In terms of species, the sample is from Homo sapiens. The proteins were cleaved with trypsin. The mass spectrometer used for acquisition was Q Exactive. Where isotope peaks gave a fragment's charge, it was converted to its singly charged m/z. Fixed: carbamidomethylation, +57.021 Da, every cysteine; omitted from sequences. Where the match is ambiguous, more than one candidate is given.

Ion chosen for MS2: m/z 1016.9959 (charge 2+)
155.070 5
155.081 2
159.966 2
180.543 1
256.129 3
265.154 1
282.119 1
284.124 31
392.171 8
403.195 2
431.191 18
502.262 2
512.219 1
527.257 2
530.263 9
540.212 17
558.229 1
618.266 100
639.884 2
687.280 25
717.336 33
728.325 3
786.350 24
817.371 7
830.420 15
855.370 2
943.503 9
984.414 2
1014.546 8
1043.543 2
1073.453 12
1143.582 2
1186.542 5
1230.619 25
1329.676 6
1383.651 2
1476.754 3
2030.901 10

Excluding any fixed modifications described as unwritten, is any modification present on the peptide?
Negative.

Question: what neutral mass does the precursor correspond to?
M = (m/z − 1.00728) × 2 = 2031.977 Da.

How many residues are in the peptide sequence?
Residue count: 18.

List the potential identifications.
CLPGEFVSEALLVPEGCR
Probability correct: 99%

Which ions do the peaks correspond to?
392.171 y3 | 618.266 y5 | 717.336 y6 | 830.420 y7 | 943.503 y8 | 1014.546 y9 | 1143.582 y10 | 1230.619 y11 | 1329.676 y12 | 1476.754 y13 | 155.081 PG internal | 284.124 PGE internal | 431.191 PGEF internal | 530.263 PGEFV internal

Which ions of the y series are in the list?
y3, y5, y6, y7, y8, y9, y10, y11, y12 and y13.

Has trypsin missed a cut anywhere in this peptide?
No.